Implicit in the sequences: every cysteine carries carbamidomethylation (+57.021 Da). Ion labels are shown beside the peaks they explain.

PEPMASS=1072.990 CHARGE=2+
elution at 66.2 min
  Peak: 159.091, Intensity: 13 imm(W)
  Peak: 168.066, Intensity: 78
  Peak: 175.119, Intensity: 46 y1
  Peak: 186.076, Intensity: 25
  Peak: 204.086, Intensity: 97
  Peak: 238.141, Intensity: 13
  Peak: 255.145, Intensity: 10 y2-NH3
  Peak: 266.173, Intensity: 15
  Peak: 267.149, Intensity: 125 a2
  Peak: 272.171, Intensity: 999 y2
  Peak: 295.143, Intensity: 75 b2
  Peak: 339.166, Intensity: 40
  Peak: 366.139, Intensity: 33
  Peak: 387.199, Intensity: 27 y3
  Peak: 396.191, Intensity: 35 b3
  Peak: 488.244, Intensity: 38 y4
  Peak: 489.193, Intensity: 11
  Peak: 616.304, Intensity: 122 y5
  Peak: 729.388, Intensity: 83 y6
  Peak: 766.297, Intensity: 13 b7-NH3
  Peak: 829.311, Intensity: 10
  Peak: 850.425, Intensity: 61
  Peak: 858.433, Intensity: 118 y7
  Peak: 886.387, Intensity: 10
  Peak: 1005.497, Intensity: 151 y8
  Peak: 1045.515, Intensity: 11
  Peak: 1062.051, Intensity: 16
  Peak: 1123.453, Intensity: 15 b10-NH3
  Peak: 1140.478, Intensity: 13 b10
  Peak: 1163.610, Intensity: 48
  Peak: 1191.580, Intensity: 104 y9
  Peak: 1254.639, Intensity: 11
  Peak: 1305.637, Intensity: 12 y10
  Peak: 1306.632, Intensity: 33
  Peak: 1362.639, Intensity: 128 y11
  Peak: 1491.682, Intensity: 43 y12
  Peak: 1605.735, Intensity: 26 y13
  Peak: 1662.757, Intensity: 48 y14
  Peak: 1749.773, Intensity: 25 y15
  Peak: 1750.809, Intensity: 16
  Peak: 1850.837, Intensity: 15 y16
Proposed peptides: {"FFTSGNEGNWFEIQTDPR": "almost certain"}
Modifications: none
Molecular formula: C97H133N25O31
Monoisotopic mass: 2143.9599 Da
Cleavages seen: 16 of 17
Source protein: Desmoglein-3 (DSG3, P32926)
Species: Homo sapiens
Neutral mass: 2143.965 Da

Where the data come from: Sample from Homo sapiens. Fragment ions were generated by HCD.